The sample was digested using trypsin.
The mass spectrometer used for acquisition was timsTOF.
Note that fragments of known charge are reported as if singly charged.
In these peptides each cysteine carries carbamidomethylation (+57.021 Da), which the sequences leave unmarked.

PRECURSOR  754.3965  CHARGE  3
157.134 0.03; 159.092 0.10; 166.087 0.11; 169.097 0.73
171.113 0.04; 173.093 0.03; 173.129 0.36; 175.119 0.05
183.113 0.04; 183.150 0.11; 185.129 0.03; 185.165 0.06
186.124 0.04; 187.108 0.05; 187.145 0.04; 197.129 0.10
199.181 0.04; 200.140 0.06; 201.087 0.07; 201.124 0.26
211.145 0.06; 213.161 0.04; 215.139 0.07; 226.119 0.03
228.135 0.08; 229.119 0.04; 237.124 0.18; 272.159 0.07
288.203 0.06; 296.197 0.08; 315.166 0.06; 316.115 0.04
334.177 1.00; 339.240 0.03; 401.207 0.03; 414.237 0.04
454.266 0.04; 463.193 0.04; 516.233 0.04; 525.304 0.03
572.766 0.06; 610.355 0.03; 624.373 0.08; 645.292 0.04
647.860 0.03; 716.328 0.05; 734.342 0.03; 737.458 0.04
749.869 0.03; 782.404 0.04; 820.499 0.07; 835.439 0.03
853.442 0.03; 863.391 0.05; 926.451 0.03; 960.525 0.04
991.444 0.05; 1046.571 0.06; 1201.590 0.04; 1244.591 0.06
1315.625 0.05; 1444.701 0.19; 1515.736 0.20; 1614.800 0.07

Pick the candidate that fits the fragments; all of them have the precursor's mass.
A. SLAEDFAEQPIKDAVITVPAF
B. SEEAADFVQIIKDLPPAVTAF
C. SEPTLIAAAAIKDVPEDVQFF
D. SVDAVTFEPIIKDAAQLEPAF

SLAEDFAEQPIKDAVITVPAF, option A. How many b and y ions does each candidate match? 14 for A, 2 for B, 1 for C and 4 for D.

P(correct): 99%
Peak assignments: y1 (166.087), y2 (237.124), y3 (334.177), b2 (201.124), b3 (272.159), b4 (401.207), b5 (516.233), b7 (734.342), b8 (863.391), b9 (991.444), b11 (1201.590), b13 (1444.701), b14 (1515.736), b15 (1614.800), b2-H2O (183.113), b6-H2O (645.292), b7-H2O (716.328), b14-NH3^2 (749.869), a2 (173.129), internal-LA-CO (157.134), internal-PA (169.097), internal-AV (171.113), internal-AE-CO (173.093), internal-PI-CO (183.150), internal-LA (185.129), internal-VI-CO (185.165), internal-IT-CO (187.145), internal-VP (197.129), internal-AE (201.087), internal-PI (211.145), internal-VI (213.161), internal-IT (215.139), internal-QP (226.119), internal-KDA (315.166), internal-AED (316.115), internal-PIK (339.240), internal-KDAV (414.237), internal-PIKD (454.266), internal-PIKDA (525.304), internal-PIKDAV (624.373)